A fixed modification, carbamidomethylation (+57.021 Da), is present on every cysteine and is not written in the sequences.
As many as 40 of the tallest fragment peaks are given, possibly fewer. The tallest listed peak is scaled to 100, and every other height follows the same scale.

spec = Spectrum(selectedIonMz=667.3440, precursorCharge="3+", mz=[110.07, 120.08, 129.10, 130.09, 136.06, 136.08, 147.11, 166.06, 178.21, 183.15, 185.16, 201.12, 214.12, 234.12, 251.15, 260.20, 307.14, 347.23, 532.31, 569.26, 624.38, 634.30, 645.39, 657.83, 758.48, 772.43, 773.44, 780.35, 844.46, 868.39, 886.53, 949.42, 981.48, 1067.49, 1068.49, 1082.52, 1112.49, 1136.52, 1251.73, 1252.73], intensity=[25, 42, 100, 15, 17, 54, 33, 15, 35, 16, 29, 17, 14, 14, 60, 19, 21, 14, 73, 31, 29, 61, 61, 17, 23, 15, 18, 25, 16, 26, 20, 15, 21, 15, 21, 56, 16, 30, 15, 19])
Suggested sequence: none found

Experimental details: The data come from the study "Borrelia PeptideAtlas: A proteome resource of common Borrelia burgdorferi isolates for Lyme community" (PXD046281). The sample was obtained from Borreliella burgdorferi. The sample: run type: fraction series; strain: B31-5A4; extract: total proteome, high pH reversed-phase fractionation; fraction: fraction 2.